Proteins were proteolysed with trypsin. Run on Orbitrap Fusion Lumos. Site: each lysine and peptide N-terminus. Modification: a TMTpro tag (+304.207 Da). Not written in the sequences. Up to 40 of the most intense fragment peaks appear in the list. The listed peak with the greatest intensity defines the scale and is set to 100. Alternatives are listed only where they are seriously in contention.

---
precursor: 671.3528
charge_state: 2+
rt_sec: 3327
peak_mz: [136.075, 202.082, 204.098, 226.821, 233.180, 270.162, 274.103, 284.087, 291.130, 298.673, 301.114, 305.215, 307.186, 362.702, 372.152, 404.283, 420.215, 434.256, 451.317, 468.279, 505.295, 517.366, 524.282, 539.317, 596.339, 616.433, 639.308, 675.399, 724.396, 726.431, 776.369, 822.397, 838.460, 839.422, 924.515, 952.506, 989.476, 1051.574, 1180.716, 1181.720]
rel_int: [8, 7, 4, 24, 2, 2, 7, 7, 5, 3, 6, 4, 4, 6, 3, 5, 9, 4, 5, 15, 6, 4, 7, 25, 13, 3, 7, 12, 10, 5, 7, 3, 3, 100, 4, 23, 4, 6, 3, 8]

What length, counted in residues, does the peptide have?
The peptide has 10 residues.

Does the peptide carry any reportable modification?
No, nothing to report.

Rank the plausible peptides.
YAGQDIVSNA (0.99)

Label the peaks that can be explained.
839.422 (b5+), 539.317 (b2+), 952.506 (b6+), 468.279 (b1+), 596.339 (b3+), 724.396 (b4+), 136.075 (imm(Y)), 202.082 (SN internal), 274.103 (y3-NH3+), 1051.574 (b7+), 301.114 (GQD internal), 291.130 (y3+), 204.098 (y2+), 305.215 (whole tag), 924.515 (a6+), 372.152 (AGQD internal), 822.397 (b5-NH3+)

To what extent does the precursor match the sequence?
The mass error is +1.0 ppm, as the calculated m/z is 671.3521.

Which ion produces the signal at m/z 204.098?
Ion y2+ is the peak at m/z 204.098: the last 2 residues (NA), charge 1+.

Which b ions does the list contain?
b1, b2, b3, b4, b5, b6 and b7.